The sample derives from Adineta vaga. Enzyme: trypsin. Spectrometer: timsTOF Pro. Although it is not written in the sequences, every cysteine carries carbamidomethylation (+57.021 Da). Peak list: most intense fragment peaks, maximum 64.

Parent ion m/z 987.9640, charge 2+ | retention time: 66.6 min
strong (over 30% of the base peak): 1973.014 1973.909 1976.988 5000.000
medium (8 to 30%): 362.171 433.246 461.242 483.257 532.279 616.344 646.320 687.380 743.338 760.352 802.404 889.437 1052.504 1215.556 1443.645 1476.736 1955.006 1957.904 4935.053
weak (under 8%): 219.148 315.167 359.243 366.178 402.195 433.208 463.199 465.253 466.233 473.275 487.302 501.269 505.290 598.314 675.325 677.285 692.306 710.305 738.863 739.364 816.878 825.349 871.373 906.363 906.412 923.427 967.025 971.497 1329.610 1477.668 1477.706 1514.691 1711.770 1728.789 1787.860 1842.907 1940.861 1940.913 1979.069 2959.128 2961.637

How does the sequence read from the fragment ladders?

Taking the precursor at m/z 987.9640 with its charge of 2+, we get a neutral mass of 1973.913 Da.

With water plus a proton (19.018) as the starting point, the y ladder from the C-terminus reads:
y? 359.243: +340.225 = residues not identified by this step
y? 487.302: +128.059 = Q
y? 616.344: +129.042 = E
y? 687.380: +71.036 = A
y? 802.404: +115.024 = D
y? 889.437: +87.033 = S
y? 1052.504: +163.067 = Y
y? 1215.556: +163.052 = Y
y? 1329.610: +114.054 = N
y? 1443.645: +114.035 = N
y? 1514.691: +71.046 = A
y? 1728.789: +214.098 = possibly D + V
How far from the last y ion to MH+? 246.13 = possibly F + V

b series, read from the N-terminus, beginning at a proton (1.007):
b? 362.171: +361.164 = residues not identified by this step
b? 461.242: +99.071 = V
b? 532.279: +71.037 = A
b? 646.320: +114.041 = N
b? 923.427: +277.107 = possibly N + Y

The complement of y 1728.789 lies 115.03 from b 362.171: D

Putting the steps together: <gap 246.13>DVANNYYSDAEQ<gap 340.225>. This is not a full sequence.

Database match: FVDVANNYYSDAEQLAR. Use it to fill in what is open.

Gap 246.13 -> FV (246.137)
Gap 340.225 -> LAR (340.222)
Total: 1973.912 Da calculated, 1973.913 Da from the precursor.

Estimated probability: 99%
Fragment annotation: 219.148 = a2, 359.243 = y3, 362.171 = b3, 433.246 = a4, 461.242 = b4, 487.302 = y4, 532.279 = b5, 616.344 = y5, 646.320 = b6, 687.380 = y6, 743.338 = b7-NH3, 802.404 = y7, 889.437 = y8, 906.412 = b8-NH3, 923.427 = b8, 1052.504 = y9, 1215.556 = y10, 1329.610 = y11, 1443.645 = y12, 1514.691 = y13, 1711.770 = b15-H2O, 1728.789 = y15